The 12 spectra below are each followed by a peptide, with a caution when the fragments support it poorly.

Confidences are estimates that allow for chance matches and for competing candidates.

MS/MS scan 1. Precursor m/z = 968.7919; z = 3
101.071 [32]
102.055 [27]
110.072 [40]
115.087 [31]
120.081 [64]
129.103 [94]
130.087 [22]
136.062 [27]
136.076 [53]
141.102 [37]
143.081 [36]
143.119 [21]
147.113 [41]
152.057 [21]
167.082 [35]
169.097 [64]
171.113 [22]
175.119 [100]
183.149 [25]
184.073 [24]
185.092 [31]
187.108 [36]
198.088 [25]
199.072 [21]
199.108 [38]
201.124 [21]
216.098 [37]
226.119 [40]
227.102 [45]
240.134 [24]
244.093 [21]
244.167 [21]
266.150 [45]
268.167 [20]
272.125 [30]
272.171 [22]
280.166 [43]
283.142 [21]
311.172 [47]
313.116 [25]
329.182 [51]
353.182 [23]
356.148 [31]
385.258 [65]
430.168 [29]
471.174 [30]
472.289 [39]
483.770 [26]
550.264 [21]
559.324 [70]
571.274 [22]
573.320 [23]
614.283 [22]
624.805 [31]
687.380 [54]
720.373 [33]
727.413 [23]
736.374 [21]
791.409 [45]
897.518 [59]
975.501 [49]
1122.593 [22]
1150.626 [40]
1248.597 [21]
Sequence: QSLPPASSMAAGGLSNDAPSS[Phospho]PLQSSPLR picked at isotope +1
Reliability: 0.80
Could also be: QSLPPASSMAAGGLSNDAPS[Phospho]SPLQSSPLR picked at isotope +1 [0.05]
The site of the modification is ambiguous.
Protein: Spc7 kinetochore protein domain-containing protein (NCU03103, Q7SFZ1); Residues: 594-622
Fragment annotation (best match): {"a1": 101.071, "y1": 175.119, "b2-18": 198.088, "b2-17": 199.072, "b2": 216.098, "internal-PPA": 266.150, "internal-SSP": 272.125, "y5^2+": 280.166, "b3-18": 311.172, "b3": 329.182, "internal-PPAS": 353.182, "y3": 385.258, "y4": 472.289, "y9-98^2+": 483.770, "y5": 559.324, "y11^2+": 624.805, "y6": 687.380, "y8": 897.518, "y11-98": 1150.626, "y11": 1248.597}

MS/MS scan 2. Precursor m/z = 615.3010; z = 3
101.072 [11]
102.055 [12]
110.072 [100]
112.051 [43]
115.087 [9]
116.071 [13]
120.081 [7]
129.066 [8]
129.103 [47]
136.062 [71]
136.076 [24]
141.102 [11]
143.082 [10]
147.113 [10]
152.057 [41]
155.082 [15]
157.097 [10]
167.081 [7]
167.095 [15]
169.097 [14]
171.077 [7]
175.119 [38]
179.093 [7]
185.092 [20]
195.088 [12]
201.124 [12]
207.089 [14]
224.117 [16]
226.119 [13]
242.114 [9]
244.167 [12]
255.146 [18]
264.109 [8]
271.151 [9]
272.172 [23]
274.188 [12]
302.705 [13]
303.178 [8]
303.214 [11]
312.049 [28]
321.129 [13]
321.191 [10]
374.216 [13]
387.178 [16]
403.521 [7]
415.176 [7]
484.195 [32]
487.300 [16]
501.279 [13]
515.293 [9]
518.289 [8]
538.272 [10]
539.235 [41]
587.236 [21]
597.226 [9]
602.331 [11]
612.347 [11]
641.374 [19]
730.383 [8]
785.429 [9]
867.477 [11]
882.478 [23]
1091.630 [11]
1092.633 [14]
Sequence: NRPTSPQT[Phospho]PGSPGALQR
Reliability: 0.40
Could also be: NRPTS[Phospho]PQTPGSPGALQR [0.35]; NRPT[Phospho]SPQTPGSPGALQR [0.10]
The site of the modification is ambiguous.
Protein: Uncharacterized protein (NCU07003, Q7SAE8); Residues: 84-100
Fragment annotation (best match): {"Q immonium": 101.072, "y1": 175.119, "b2": 271.151, "y2": 303.178, "y6^2+": 321.191, "y4": 487.300, "b5-18": 538.272, "y6": 641.374, "y8": 785.429, "y9": 882.478}

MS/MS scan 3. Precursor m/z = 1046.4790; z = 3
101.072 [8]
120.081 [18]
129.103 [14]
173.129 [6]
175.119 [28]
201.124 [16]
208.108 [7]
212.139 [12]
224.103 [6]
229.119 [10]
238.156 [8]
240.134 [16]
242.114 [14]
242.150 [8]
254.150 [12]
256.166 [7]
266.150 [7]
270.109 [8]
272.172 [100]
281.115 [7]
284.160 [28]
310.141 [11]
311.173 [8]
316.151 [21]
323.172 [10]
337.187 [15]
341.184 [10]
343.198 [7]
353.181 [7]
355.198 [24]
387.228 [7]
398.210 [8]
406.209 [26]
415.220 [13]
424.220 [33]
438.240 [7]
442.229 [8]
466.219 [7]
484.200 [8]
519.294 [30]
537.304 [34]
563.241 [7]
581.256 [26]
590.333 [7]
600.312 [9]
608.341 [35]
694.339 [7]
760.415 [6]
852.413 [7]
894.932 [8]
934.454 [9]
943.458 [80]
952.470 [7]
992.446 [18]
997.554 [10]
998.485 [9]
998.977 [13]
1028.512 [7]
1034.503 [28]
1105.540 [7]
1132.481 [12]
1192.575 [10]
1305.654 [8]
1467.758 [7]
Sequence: T[Phospho]SIASIASTIQPPDGVDLSAPAHETTGS[Phospho]PR picked at isotope +1
Reliability: 0.30
Could also be: TS[Phospho]IASIASTIQPPDGVDLSAPAHETTGS[Phospho]PR picked at isotope +1 [0.25]; TSIASIAS[Phospho]TIQPPDGVDLSAPAHETTGS[Phospho]PR picked at isotope +1 [0.10]; TSIAS[Phospho]IASTIQPPDGVDLSAPAHETTGS[Phospho]PR picked at isotope +1 [0.10]
The site of the modification is ambiguous.
Fragment annotation (best match): {"Q immonium": 101.072, "y1": 175.119, "internal-APA": 240.134, "internal-PDG": 270.109, "y2": 272.172, "b3-98": 284.160, "internal-PPD": 310.141, "internal-DLS": 316.151, "internal-QPP": 323.172, "internal-TIQ": 343.198, "b4-98": 355.198, "y4-98": 398.210, "internal-VDLS": 415.220, "b5-98": 442.229, "internal-PDGVD": 484.200, "internal-PPDGVD": 581.256, "y6-98": 600.312, "y18-98^2+": 894.932, "y19-98^2+": 943.458, "y19^2+": 992.446, "y10-98": 1034.503, "y11-98": 1105.540, "y10": 1132.481, "y12-98": 1192.575, "y13-98": 1305.654}

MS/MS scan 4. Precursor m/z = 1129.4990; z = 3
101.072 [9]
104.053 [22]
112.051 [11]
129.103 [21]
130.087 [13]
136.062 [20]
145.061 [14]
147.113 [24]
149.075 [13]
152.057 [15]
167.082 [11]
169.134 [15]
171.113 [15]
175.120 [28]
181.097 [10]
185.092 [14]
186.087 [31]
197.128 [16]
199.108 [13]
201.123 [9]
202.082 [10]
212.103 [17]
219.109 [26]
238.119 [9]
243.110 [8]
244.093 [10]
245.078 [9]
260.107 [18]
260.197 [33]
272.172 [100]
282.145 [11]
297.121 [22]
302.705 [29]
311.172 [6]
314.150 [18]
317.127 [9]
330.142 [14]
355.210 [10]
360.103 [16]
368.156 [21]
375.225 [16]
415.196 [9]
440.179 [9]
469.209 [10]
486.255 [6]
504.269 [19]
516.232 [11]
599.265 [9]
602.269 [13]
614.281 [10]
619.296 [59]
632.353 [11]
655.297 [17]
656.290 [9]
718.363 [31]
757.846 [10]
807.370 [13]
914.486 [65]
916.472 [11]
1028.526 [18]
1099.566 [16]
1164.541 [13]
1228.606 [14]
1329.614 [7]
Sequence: MQGGAATGSGSSVGDAGDLGT[Phospho]PTTEANPVVDEDLK picked at isotope +2
Reliability: 0.50
Could also be: MQGGAATGSGS[Phospho]SVGDAGDLGTPTTEANPVVDEDLK picked at isotope +2 [0.10]; MQGGAATGSGSS[Phospho]VGDAGDLGTPTTEANPVVDEDLK picked at isotope +2 [0.10]; MQGGAATGSGSSVGDAGDLGTPT[Phospho]TEANPVVDEDLK picked at isotope +2 [0.05]
The site of the modification is ambiguous.
Fragment annotation (best match): {"Q immonium": 101.072, "M immonium": 104.053, "y1-18": 129.103, "y1-17": 130.087, "y1": 147.113, "internal-GGA": 186.087, "internal-GSG": 202.082, "internal-QGG": 243.110, "internal-GDA": 244.093, "b2": 260.107, "y2": 260.197, "internal-NPV": 311.172, "b3": 317.127, "internal-DED": 360.103, "y3": 375.225, "y4-18": 486.255, "y4": 504.269, "b7-18": 599.265, "y5-17": 602.269, "internal-PTTEAN": 614.281, "y5": 619.296, "internal-PVVDED": 655.297, "b8-18": 656.290, "y6": 718.363, "y8": 914.486, "y9": 1028.526, "y10": 1099.566, "y11": 1228.606}

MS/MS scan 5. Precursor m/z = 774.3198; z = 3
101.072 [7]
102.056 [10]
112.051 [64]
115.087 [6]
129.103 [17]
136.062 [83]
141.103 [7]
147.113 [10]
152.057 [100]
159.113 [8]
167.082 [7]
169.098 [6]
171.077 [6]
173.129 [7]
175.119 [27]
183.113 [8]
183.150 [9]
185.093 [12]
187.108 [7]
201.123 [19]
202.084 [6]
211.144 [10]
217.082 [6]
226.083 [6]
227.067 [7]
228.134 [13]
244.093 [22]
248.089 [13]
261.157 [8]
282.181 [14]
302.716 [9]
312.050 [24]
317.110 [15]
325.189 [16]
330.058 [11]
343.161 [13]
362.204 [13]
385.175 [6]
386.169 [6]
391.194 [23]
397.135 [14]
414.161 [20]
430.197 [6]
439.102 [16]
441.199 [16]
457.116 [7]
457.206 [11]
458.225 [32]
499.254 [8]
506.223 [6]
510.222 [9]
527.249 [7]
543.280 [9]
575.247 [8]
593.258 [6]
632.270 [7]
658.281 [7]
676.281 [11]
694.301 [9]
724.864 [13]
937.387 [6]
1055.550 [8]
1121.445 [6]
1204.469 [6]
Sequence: ISVQDPSSNATS[Phospho]DNETSDSER picked at isotope +2
Reliability: 0.60
Could also be: ISVQDPSSNAT[Phospho]SDNETSDSER picked at isotope +2 [0.15]; ISVQDPS[Phospho]SNATSDNETSDSER picked at isotope +2 [0.05]; ISVQDPSS[Phospho]NATSDNETSDSER picked at isotope +2 [0.05]
The site of the modification is ambiguous.
Protein: Uncharacterized protein (NCU06737, Q1K8U6); Residues: 241-261
Fragment annotation (best match): {"Q immonium": 101.072, "E immonium": 102.056, "a2": 173.129, "y1": 175.119, "b2-18": 183.113, "b2": 201.123, "b3-18": 282.181, "y3": 391.194, "y4": 506.223, "b5": 543.280, "y5-18": 575.247, "y5": 593.258, "y6-18": 676.281, "y6": 694.301, "y8": 937.387, "y10-98": 1121.445}

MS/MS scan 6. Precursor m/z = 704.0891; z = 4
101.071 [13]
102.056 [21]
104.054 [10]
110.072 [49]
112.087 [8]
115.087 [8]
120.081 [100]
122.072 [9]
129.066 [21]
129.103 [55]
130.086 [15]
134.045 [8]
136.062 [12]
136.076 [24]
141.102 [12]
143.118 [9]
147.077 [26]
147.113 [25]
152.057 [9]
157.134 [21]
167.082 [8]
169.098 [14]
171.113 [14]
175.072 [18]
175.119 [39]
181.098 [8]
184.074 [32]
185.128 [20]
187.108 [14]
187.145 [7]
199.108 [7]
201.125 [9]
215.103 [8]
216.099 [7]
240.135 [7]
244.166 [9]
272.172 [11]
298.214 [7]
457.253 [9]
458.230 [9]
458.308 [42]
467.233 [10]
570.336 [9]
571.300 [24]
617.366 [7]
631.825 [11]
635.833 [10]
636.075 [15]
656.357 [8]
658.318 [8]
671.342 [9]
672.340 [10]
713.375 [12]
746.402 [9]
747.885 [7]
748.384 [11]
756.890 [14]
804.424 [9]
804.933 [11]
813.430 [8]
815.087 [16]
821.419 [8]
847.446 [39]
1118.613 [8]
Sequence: SSPTERPHS[Phospho]QLSNGIPGREEDLGLR picked at isotope +1
Reliability: 0.65
Could also be: SSPTERPHSQLS[Phospho]NGIPGREEDLGLR picked at isotope +1 [0.10]; SSPT[Phospho]ERPHSQLSNGIPGREEDLGLR picked at isotope +1 [0.05]
The site of the modification is ambiguous.
Protein: Zn(2)-C6 fungal-type domain-containing protein (NCU01386, Q1K6Z9); Residues: 177-201
Fragment annotation (best match): {"Q immonium": 101.071, "E immonium": 102.056, "H immonium": 110.072, "R-17 immonium": 112.087, "a2": 147.077, "b2": 175.072, "y1": 175.119, "y4": 458.308, "y10^2+": 571.300, "y12^2+": 656.357, "b6": 658.318, "y13^2+": 713.375, "y14-18^2+": 747.885, "y14-17^2+": 748.384, "y14^2+": 756.890, "y15-18^2+": 804.424, "y15-18^2+ 13C": 804.933, "y15^2+": 813.430}

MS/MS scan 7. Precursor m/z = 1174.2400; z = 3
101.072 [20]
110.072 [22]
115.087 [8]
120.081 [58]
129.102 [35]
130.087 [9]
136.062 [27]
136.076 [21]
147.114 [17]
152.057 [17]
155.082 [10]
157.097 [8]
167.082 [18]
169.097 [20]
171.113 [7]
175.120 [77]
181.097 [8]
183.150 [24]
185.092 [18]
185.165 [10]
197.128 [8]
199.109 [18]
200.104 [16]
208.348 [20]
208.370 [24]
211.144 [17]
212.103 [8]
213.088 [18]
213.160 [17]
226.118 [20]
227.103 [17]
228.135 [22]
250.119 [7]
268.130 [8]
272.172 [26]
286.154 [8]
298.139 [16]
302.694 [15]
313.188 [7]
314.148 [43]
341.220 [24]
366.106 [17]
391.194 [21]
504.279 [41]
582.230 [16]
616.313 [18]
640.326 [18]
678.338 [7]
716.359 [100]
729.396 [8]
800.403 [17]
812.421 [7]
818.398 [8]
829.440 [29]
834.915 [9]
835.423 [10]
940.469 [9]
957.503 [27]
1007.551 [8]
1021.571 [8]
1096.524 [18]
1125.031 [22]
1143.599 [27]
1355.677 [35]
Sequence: TTPSFGAGVLASQQPLPTS[Phospho]PFPDSVQLPDITDR picked at isotope +1
Reliability: 0.65
Could also be: TT[Phospho]PSFGAGVLASQQPLPTSPFPDSVQLPDITDR picked at isotope +1 [0.15]; TTPSFGAGVLAS[Phospho]QQPLPTSPFPDSVQLPDITDR picked at isotope +1 [0.05]
The site of the modification is ambiguous.
Fragment annotation (best match): {"Q immonium": 101.072, "F immonium": 120.081, "y1": 175.120, "b2-18": 185.092, "internal-AGV": 228.135, "internal-VQL": 341.220, "internal-PTS[Phospho]": 366.106, "y3": 391.194, "y4": 504.279, "internal-PDSVQL": 640.326, "y12^2+": 678.338, "y6": 716.359, "y14^2+": 800.403, "y7-17": 812.421, "b9": 818.398, "y7": 829.440, "y15-98^2+": 834.915, "y15-98^2+ 13C": 835.423, "y8-17": 940.469, "y8": 957.503, "y10": 1143.599, "y12": 1355.677}

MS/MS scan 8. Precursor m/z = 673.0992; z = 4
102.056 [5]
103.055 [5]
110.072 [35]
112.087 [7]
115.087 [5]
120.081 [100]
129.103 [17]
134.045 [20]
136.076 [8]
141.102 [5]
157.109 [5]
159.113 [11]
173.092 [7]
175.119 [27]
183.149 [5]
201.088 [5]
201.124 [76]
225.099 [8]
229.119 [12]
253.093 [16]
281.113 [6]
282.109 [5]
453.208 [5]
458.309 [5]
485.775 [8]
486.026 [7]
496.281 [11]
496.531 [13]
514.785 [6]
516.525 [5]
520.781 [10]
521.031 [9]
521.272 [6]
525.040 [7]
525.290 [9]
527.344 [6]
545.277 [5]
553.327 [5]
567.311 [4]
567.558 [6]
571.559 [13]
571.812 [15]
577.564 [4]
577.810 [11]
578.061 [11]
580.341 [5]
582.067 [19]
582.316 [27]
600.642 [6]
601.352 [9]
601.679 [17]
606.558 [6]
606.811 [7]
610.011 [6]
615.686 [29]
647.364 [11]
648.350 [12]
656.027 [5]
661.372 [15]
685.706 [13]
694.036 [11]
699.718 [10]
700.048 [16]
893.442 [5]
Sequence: no peptide assigned

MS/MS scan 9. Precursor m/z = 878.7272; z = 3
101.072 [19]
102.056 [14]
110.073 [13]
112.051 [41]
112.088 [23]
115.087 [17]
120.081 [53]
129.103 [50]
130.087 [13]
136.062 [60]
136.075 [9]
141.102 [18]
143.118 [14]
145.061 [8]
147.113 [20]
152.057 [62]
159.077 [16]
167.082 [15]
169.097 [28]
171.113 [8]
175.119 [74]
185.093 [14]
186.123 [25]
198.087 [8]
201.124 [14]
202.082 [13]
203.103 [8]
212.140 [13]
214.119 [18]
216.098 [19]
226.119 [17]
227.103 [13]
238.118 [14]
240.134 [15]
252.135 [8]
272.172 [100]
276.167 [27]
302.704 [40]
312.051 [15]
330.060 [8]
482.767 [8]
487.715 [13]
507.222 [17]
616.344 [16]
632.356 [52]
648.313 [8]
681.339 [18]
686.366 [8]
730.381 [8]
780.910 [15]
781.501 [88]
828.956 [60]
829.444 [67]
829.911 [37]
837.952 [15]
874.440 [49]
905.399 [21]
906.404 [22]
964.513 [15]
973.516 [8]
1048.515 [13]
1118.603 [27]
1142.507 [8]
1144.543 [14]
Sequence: RAS[Phospho]GGTTGSTAGGFNSGNVGSNGSSLPR picked at isotope +1
Reliability: 0.15
Could also be: RASGGT[Phospho]TGSTAGGFNSGNVGSNGSSLPR picked at isotope +1 [0.15]; RASGGTTGS[Phospho]TAGGFNSGNVGSNGSSLPR picked at isotope +1 [0.10]; RASGGTT[Phospho]GSTAGGFNSGNVGSNGSSLPR picked at isotope +1 [0.10]
The site of the modification is ambiguous.
Fragment annotation (best match): {"R-17 immonium": 112.088, "F immonium": 120.081, "y1": 175.119, "y2": 272.172, "y6": 616.344, "y7": 730.381, "y9": 874.440, "y10": 973.516}

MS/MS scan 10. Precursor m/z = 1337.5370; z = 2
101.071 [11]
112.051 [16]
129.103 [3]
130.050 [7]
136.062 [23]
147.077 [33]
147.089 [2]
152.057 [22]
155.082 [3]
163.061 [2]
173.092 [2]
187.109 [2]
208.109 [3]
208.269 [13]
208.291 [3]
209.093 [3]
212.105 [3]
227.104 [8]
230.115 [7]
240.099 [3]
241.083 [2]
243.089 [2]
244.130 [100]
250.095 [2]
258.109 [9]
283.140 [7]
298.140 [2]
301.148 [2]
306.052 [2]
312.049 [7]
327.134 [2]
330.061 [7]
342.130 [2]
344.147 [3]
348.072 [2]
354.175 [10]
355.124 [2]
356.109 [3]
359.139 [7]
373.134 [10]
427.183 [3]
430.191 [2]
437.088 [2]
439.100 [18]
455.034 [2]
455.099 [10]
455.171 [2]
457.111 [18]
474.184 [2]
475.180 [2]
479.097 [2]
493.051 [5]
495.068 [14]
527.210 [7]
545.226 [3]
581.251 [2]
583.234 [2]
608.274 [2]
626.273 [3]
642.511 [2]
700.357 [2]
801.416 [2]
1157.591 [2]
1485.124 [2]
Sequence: ATQEDVEMANNDT[Phospho]DQETKAEQPQ picked at isotope +2
Reliability: 0.70
Could also be: ATQEDVEMANNDTDQET[Phospho]KAEQPQ picked at isotope +2 [0.10]
The site of the modification is ambiguous.
Fragment annotation (best match): {"Q immonium": 101.071, "y1-17": 130.050, "y1": 147.077, "b2-18": 155.082, "b2": 173.092, "y2-17": 227.104, "y2": 244.130, "b3-18": 283.140, "b3": 301.148, "internal-EDV": 344.147, "y3-18": 354.175, "internal-QED-18": 355.124, "internal-QED": 373.134, "b4": 430.191, "internal-TQED": 474.184, "b5-18": 527.210, "b5": 545.226, "b6-18": 626.273, "y6": 700.357, "y7": 801.416}

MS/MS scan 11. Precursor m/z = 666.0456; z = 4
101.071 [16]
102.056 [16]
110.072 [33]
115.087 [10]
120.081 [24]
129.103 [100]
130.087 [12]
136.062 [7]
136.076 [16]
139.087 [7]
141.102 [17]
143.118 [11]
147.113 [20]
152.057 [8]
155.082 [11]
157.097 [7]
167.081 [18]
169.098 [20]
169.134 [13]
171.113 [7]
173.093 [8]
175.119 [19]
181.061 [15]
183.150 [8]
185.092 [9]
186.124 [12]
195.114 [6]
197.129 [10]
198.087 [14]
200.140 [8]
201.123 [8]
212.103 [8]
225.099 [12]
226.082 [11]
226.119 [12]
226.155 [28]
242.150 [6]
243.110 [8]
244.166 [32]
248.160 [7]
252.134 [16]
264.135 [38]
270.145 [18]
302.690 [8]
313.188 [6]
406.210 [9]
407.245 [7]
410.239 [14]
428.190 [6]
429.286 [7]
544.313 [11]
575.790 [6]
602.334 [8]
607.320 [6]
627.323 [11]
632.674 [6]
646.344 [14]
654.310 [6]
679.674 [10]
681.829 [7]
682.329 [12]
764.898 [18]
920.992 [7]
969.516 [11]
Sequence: SRDS[Phospho]PPYGDISPGASGSSPHHDISR picked at isotope +2
Reliability: 0.20
Could also be: S[Phospho]RDSPPYGDISPGASGSSPHHDISR picked at isotope +2 [0.05]; SRDSPPY[Phospho]GDISPGASGSSPHHDISR picked at isotope +2 [0.05]; SRDSPPYGDIS[Phospho]PGASGSSPHHDISR picked at isotope +2 [0.05]
The site of the modification is ambiguous.
Fragment annotation (best match): {"H immonium": 110.072, "Y immonium": 136.076, "y1": 175.119, "b4-98": 428.190, "y5": 627.323, "y13^2+": 654.310}

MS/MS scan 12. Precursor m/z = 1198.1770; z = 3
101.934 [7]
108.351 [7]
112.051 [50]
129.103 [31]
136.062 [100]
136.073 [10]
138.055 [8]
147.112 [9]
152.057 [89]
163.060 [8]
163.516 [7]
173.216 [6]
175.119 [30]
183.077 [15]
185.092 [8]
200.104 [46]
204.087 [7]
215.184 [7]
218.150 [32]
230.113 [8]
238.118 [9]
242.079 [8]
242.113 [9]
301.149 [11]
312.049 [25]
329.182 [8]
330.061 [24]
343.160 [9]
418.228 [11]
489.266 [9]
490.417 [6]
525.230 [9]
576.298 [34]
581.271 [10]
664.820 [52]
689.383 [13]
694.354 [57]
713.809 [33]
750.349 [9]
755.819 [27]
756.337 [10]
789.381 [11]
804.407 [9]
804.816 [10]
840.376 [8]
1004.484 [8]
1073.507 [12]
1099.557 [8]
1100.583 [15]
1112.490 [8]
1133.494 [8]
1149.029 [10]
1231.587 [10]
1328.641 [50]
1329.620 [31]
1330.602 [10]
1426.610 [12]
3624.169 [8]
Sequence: AQTSTAGEEGKDESTAADGSEAAPSAS[Phospho]AEDLSAAEAK picked at isotope +2
Reliability: 0.85
Could also be: AQTSTAGEEGKDESTAADGSEAAPS[Phospho]ASAEDLSAAEAK picked at isotope +2 [0.05]
The site of the modification is ambiguous.
Mods: phosphorylation on S27; Calculated mass: 3589.5065 Da; Backbone bonds with an ion: 11 of 36; Protein: Cytokinesis protein sepA (bni1, Q7RWH7); Residues: 1739-1775; Order not fixed by the main ion series: A1-Q2, S4-A23, P24-S27, A28-E29, A34-E35
Fragment annotation (best match): {"y1-18": 129.103, "y1": 147.112, "b2-17": 183.077, "b2": 200.104, "y2": 218.150, "internal-TAG": 230.113, "b3": 301.149, "y3-18": 329.182, "internal-AAEA": 343.160, "y4": 418.228, "y5": 489.266, "y6": 576.298, "y14-98^2+": 664.820, "y7": 689.383, "y14^2+": 713.809, "y8": 804.407, "y10": 1004.484, "y11-98": 1073.507, "y13-98": 1231.587, "y14-98": 1328.641, "y14": 1426.610}

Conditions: Sample species: Neurospora crassa. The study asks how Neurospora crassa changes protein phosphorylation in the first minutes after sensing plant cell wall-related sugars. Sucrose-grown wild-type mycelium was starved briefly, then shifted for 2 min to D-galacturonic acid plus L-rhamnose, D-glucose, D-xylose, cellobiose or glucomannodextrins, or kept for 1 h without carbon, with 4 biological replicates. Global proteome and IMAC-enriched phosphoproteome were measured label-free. Proteins were cut into peptides with trypsin. Mass spectrometer used: Q Exactive.